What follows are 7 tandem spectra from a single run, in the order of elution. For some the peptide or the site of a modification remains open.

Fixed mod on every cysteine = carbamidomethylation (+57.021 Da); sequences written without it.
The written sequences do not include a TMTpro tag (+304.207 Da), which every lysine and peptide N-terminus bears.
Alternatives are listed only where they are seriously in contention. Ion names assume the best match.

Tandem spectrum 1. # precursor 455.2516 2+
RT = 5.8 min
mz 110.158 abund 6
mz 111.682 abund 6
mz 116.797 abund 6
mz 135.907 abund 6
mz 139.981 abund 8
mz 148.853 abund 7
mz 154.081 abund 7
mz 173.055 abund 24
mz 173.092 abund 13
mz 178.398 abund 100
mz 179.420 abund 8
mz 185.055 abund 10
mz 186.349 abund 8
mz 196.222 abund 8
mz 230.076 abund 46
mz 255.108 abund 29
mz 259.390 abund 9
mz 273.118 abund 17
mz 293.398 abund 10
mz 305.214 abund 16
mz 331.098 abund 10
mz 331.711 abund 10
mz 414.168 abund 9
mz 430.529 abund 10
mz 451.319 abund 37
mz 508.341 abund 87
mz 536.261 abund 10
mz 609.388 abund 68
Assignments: no ion series assigned
Leading candidate: no reliable match
Neutral mass: 908.489 Da

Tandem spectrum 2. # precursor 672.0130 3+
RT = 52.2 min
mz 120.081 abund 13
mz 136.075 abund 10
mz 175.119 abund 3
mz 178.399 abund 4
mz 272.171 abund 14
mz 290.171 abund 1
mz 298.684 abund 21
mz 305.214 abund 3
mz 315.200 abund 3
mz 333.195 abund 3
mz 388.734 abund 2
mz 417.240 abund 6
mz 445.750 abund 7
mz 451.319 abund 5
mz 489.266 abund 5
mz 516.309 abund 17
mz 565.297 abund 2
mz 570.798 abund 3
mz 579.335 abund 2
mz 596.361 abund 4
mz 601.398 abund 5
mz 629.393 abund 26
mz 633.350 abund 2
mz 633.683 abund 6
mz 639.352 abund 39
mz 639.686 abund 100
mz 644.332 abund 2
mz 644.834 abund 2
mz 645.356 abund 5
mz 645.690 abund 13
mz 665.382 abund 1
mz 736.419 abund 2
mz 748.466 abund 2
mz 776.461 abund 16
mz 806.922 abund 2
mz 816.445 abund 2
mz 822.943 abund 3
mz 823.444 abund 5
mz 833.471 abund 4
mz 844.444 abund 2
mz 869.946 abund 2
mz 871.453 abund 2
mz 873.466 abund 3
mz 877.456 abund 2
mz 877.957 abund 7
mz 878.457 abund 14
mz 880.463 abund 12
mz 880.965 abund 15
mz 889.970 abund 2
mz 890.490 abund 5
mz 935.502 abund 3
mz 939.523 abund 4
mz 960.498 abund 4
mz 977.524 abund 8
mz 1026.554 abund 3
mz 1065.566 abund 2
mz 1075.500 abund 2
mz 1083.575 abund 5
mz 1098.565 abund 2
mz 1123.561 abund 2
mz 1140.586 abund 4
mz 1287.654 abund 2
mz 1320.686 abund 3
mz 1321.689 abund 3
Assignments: no ion series assigned
Leading candidate: unknown
Neutral mass: 2013.017 Da

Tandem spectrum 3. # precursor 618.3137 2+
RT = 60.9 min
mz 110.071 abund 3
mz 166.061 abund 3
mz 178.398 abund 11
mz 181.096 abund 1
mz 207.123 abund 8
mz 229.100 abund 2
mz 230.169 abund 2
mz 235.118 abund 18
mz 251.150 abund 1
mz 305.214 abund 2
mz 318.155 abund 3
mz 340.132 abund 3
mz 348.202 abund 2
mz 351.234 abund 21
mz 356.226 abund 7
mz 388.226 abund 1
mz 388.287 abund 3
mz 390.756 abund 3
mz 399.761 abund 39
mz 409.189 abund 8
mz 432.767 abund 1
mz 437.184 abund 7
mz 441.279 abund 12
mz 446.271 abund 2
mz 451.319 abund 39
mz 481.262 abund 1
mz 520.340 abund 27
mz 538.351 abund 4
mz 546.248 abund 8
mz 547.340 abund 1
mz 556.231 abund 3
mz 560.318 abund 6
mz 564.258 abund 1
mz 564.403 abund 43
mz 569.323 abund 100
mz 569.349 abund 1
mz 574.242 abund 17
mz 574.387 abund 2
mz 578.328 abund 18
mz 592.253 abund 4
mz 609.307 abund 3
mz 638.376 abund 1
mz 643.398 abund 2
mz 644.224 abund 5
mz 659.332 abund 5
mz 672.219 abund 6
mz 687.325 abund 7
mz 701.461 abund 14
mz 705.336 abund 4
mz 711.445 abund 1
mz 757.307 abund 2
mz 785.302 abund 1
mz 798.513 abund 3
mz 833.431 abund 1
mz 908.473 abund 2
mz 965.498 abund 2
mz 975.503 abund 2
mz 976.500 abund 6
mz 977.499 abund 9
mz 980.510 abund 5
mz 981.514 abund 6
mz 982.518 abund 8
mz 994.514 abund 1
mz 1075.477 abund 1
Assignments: no ion series assigned
Leading candidate: unassigned
Neutral mass: 1234.613 Da

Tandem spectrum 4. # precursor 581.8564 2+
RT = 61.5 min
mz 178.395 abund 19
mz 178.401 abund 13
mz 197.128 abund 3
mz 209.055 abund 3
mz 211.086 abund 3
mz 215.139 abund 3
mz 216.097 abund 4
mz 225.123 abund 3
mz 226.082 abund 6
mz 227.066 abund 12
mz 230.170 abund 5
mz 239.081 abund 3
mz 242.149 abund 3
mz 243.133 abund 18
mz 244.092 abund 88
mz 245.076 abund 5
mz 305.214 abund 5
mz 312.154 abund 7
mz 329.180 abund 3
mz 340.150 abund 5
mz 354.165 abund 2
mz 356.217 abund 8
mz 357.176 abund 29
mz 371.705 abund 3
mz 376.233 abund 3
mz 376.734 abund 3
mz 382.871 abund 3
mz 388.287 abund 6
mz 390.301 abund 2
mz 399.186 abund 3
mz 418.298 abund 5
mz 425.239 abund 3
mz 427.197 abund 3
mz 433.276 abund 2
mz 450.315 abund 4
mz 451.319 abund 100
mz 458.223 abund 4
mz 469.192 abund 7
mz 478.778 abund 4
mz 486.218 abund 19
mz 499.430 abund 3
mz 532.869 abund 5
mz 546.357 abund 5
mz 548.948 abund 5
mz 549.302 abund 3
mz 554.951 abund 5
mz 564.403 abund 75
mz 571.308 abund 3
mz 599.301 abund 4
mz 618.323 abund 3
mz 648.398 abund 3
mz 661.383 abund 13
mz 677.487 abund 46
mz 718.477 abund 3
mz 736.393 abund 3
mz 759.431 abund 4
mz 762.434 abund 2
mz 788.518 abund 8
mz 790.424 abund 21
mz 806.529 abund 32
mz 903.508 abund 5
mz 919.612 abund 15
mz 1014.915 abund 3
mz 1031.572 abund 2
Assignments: no ion series assigned
Leading candidate: unidentified
Neutral mass: 1161.698 Da

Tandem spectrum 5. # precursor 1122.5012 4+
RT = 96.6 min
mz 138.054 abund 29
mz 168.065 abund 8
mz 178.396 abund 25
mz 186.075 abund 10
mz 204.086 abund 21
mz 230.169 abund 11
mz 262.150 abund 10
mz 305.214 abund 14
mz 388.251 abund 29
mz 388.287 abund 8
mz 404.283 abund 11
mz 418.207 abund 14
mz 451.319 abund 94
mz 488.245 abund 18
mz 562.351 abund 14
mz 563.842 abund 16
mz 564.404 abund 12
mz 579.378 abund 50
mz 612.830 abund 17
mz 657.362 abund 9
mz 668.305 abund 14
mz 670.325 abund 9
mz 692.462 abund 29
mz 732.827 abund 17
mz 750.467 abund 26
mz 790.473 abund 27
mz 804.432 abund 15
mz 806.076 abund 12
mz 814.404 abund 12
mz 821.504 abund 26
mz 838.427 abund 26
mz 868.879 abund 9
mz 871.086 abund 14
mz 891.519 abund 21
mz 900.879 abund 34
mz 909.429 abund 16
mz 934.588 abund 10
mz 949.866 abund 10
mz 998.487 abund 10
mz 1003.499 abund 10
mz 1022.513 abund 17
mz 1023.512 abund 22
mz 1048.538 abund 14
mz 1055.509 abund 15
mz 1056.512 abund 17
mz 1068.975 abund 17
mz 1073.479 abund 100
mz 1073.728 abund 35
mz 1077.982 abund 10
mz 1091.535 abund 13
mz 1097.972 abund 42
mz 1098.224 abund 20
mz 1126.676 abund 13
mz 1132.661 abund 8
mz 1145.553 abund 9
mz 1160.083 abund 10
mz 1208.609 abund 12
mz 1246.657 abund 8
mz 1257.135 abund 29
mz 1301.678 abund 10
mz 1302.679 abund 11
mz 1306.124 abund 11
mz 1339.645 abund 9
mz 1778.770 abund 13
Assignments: no ion series assigned
Leading candidate: unidentified
Neutral mass: 4485.976 Da

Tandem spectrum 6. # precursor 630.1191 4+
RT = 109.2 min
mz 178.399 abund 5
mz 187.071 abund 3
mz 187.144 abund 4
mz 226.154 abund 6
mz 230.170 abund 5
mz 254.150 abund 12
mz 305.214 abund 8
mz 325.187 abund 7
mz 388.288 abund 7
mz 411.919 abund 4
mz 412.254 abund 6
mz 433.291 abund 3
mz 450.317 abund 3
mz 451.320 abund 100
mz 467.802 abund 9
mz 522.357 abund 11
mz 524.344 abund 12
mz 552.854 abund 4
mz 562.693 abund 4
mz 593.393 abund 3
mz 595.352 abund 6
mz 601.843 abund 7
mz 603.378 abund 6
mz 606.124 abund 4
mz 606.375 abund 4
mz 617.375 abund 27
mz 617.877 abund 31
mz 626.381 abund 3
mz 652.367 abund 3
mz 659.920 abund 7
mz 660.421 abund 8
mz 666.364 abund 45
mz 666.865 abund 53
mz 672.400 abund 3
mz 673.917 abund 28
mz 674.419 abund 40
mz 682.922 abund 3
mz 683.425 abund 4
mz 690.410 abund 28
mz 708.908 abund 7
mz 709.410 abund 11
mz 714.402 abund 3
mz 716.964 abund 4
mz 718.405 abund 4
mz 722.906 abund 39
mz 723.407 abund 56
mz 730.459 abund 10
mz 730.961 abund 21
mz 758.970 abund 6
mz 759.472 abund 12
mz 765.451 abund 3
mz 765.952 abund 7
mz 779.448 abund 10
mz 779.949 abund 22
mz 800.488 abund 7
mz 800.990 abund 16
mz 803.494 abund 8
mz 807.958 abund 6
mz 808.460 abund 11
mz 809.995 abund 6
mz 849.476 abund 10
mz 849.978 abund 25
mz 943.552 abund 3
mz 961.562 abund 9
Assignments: no ion series assigned
Leading candidate: none found
Neutral mass: 2516.447 Da

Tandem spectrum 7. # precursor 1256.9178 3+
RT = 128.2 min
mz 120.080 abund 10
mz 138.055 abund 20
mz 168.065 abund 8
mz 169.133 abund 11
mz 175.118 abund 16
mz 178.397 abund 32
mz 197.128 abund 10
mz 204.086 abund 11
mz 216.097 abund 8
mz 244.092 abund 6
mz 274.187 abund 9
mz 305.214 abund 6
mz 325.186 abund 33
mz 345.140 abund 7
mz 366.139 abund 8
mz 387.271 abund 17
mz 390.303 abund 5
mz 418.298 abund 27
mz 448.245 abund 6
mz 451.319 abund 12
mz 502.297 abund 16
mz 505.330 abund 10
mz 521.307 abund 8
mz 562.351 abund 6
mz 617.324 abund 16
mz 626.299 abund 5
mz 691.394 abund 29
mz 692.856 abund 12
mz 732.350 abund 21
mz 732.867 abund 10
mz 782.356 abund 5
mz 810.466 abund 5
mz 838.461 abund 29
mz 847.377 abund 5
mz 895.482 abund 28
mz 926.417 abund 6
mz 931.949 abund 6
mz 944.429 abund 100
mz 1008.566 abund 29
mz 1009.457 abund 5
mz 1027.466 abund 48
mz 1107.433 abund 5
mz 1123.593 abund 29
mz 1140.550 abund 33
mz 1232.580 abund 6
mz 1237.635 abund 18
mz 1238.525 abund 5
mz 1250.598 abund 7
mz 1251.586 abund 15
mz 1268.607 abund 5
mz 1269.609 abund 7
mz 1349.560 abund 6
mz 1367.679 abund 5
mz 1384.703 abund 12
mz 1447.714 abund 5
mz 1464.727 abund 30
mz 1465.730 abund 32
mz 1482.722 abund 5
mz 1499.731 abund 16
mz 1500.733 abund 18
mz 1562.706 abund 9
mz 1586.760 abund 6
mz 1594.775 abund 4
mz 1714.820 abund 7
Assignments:
| m/z | ion |
|---|---|
| 175.118 | y1 |
| 1140.550 | y9 |
| 1499.731 | y12 |
| 1586.760 | y13 |
| 418.298 | b1 |
| 1123.593 | b7 |
| 1482.722 | y12-NH3 |
| 390.303 | a1 |
| 120.080 | Imm-F |
| 305.214 | intact tag |
| 1500.733 | y12 iso1 |
Leading candidate: IFGICIDET(+79.97)VT(+79.97)PPQFSIVM(+15.99)EYCELGTLR (confidence 45%)
Neutral mass: 3767.732 Da

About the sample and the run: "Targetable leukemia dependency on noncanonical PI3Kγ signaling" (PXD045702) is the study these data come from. The biological material was derived from Homo sapiens. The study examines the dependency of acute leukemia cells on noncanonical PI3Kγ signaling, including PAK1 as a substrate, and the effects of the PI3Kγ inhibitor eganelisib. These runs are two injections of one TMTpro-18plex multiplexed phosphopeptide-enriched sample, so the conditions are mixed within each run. Sample conditions: extract: phosphopeptide enrichment (Fe-NTA). Enzymatic digestion was performed using trypsin. Peptides were fragmented with HCD and the spectra were recorded on Orbitrap Fusion Lumos.